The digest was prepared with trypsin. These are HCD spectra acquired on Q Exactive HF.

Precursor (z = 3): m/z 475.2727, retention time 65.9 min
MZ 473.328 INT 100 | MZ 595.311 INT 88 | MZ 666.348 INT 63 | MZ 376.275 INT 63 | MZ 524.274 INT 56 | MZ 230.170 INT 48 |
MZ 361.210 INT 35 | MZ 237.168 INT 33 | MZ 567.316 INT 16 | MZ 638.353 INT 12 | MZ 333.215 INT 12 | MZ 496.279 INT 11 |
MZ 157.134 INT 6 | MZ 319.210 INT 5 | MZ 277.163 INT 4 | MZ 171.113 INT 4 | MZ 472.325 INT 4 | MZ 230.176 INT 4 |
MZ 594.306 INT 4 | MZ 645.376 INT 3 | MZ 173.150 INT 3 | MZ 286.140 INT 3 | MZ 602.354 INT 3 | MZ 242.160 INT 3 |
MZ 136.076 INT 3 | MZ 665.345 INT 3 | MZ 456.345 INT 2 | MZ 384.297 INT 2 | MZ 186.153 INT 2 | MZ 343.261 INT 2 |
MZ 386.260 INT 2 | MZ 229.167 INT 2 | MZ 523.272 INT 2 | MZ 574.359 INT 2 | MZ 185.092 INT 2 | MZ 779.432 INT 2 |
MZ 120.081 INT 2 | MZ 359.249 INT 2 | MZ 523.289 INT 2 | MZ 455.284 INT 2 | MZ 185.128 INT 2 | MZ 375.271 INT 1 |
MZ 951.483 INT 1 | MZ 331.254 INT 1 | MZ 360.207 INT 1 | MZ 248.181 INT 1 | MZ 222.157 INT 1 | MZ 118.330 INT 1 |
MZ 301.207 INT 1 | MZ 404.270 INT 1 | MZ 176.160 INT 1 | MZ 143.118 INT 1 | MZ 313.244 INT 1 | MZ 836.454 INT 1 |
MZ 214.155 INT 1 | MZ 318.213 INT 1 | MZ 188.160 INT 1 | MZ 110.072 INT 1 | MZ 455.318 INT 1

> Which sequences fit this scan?
[TMT6plex]-MYAALGDPK[TMT6plex] - 0.99

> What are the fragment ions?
{"136.076": "imm(Y)", "143.118": "internal-LG-CO", "157.134": "internal-AL-CO", "171.113": "internal-LG", "185.128": "internal-AL", "230.170": "tag ion", "237.168": "y2²⁺", "286.140": "internal-LGD", "333.215": "a1", "359.249": "y1-NH3", "361.210": "b1", "376.275": "y1", "455.318": "y2-H2O", "473.328": "y2", "496.279": "a2", "524.274": "b2", "567.316": "a3", "595.311": "b3", "638.353": "a4", "645.376": "y4", "666.348": "b4", "779.432": "b5", "836.454": "b6", "951.483": "b7"}